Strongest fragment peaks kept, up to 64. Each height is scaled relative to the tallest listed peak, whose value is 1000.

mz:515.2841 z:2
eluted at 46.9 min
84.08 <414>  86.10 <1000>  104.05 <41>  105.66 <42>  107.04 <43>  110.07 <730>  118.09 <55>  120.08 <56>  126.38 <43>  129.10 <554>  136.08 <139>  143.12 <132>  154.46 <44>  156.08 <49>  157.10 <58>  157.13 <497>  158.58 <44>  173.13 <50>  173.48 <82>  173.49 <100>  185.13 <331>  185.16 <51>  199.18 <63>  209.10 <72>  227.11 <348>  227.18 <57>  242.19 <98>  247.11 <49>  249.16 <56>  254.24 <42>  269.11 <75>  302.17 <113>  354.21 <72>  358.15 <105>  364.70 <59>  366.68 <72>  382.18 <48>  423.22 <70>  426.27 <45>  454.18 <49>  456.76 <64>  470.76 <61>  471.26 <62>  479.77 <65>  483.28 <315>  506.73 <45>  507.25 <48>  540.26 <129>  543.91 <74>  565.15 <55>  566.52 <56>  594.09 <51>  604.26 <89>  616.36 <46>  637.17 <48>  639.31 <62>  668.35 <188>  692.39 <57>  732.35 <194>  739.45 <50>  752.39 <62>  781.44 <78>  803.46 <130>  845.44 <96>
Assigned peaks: 227.11 is y2+, 358.15 is y3+, 604.26 is y5+, 732.35 is y6+, 366.68 is y6++, 845.44 is y7+, 423.22 is y7++, 479.77 is y8++, 185.13 is b2+, 803.46 is b7+, 470.76 is b8++, 209.10 is y2-H2O+, 540.26 is y5-CH4SO+, 668.35 is y6-CH4SO+, 781.44 is y7-CH4SO+, 471.26 is y8-NH3++, 739.45 is b7-CH4SO+, 157.13 is a2+, 483.28 is parent-CH4SO++, 199.18 is LL-CO internal, 227.18 is LL internal, 242.19 is LK internal, 247.11 is M[Oxidation]V internal, 269.11 is MH internal, 84.08 is immonium K-NH3, 86.10 is immonium L/I, 104.05 is immonium M, 110.07 is immonium H
Shortlist: {"ALLKM[Oxidation]VMHA": "95%", "ALLKMVM[Oxidation]HA": "5%"}
Mods: oxidation on M5
Chemical formula: C45H80N12O11S2
Explained intensity: 67%
Backbone bonds with an ion: 7 of 8
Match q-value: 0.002
Protein match: COP9 signalosome complex subunit 5 (COPS5, Q92905)
Residues: 61-69
Taxon: Homo sapiens
Precursor neutral mass: 1028.554 Da
Stretches of unproven order: M5-V6

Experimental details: Sample species: Homo sapiens. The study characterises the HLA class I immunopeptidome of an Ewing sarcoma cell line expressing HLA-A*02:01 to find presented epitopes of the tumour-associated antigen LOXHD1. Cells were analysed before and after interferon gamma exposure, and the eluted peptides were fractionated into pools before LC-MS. The sample: run type: fraction series; strain: SK-N-MC expressing HLA-A*02:01; material: cells; health: Ewing sarcoma; treatment: interferon gamma; dose: 100 IU/mL; time: 24 h; extract: HLA class I peptides (bb7.2 immunoprecipitation); fraction: 3. The peptides were measured without protease digestion. MS/MS on Orbitrap Fusion, fragmentation by HCD.